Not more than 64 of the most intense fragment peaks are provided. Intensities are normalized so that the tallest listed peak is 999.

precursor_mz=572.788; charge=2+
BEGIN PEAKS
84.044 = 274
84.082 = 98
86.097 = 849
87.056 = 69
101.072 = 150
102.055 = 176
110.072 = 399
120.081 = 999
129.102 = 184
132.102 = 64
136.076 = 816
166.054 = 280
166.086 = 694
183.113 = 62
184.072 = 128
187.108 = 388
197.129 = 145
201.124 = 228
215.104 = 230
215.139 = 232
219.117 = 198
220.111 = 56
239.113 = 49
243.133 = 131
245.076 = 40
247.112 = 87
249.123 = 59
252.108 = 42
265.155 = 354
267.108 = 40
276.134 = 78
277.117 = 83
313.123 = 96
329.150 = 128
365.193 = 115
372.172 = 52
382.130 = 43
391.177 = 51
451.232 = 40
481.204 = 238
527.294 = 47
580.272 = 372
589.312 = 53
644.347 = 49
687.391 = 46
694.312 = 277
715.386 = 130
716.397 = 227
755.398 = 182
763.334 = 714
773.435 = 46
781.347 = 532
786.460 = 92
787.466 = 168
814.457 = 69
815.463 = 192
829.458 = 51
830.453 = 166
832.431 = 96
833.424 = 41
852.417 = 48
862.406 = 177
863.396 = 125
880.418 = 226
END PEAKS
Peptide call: HEDVVNSVVF
Confidence in the match: 0.99
Could also be: none close
Modified residues: none
Chemical formula: C51H77N13O17
Calculated monoisotopic mass: 1143.5560 Da
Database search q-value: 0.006
Source protein: F-box/WD repeat-containing protein 5 (FBXW5, Q969U6)
Organism: Homo sapiens
Observed mass: 1143.561 Da
Assignments: {"y(1)": 166.086, "y(2)": 265.155, "b(2)": 267.108, "b(4)": 481.204, "b(5)": 580.272, "b(6)": 694.312, "b(7)": 781.347, "b(7)^2+": 391.177, "b(8)": 880.418, "b(7)-H2O": 763.334, "b(8)-H2O": 862.406, "b(8)-NH3": 863.396, "a(2)": 239.113, "a(8)": 852.417, "int. SV": 187.108, "int. DV": 215.104, "int. ED": 245.076, "imm. E-H2O": 84.044, "imm. N": 87.056, "imm. E": 102.055, "imm. H": 110.072, "imm. F": 120.081}

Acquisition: The sample was obtained from Homo sapiens. Conditions of this sample: extract: MHC class I immunoprecipitated peptides. Note that the peptides were measured with no protease digestion. The measurements were made on orbitrap.